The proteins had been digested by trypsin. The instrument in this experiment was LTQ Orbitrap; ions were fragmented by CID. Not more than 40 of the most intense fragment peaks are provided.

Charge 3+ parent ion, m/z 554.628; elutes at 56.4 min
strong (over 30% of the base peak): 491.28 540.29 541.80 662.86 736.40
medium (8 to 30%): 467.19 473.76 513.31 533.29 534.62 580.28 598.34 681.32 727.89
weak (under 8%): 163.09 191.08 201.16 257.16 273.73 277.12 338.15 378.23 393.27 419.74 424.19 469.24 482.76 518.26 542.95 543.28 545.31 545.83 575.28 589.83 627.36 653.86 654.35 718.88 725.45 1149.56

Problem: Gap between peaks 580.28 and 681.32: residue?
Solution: The two peaks differ by 101.04; this matches threonine (T), residue mass 101.05.

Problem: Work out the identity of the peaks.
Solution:
513.31 y4
257.16 y4^2+
627.36 y5
378.23 y6^2+
491.28 y8^2+
541.80 y9^2+
598.34 y10^2+
662.86 y11^2+
736.40 y12^2+
191.08 b1
338.15 b2
467.19 b3
580.28 b4
681.32 b5
518.26 b8^2+
1149.56 b9
575.28 b9^2+
482.76 y8-NH3^2+
533.29 y9-NH3^2+
589.83 y10-NH3^2+
653.86 y11-H2O^2+
654.35 y11-NH3^2+
727.89 y12-NH3^2+
163.09 a1
277.12 int(FE)
469.24 int(PEKN)

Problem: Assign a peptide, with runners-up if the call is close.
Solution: (+43.01)-FFEITPEKNPQLR
Probability correct: 0.90

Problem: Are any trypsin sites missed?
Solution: 1 altogether: after K8.

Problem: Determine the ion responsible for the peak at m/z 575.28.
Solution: Assignment for m/z 575.28: b9^2+, i.e. the first 9 residues (FFEITPEKN), charge 2+.

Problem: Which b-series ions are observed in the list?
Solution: b1, b2, b3, b4, b5, b8 and b9.

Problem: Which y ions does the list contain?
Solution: y4, y5, y6, y8, y9, y10, y11 and y12.